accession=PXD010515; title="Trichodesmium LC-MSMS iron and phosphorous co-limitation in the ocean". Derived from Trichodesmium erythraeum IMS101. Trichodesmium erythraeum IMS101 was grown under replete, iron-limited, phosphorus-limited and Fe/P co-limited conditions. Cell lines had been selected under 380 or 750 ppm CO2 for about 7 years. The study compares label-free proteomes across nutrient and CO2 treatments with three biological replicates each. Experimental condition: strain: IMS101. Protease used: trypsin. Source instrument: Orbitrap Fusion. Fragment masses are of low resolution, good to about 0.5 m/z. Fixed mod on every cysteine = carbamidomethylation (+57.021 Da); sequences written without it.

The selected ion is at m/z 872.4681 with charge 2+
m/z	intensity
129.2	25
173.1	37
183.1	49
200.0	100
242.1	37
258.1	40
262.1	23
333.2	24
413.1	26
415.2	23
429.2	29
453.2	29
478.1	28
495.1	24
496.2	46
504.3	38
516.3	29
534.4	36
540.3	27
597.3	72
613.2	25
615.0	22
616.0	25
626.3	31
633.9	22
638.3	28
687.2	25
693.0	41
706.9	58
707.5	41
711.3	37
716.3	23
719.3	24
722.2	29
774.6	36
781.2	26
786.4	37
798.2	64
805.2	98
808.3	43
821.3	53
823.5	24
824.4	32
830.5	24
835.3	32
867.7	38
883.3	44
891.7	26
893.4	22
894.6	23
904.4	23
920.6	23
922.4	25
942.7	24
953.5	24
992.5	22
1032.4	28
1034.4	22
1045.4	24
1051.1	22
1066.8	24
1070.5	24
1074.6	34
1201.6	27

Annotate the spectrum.
b(2) at 200.0, y(5) at 597.3, b(2)-NH3 at 183.1, y(4) at 496.2, b(8) at 808.3, y(4)-H2O at 478.1, y(11) at 1201.6, y(1)-H2O at 129.2, y(3) at 333.2, y(7) at 823.5, y(13)(2+) at 716.3, b(9)-NH3 at 904.4, b(10) at 1034.4

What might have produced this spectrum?
AQLTEAGHLLLTYGEK
Match probability: 99%
Next best: none

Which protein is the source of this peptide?
Transcriptional regulator, LysR family (Tery_2009, Q113R7), residues 60 to 75.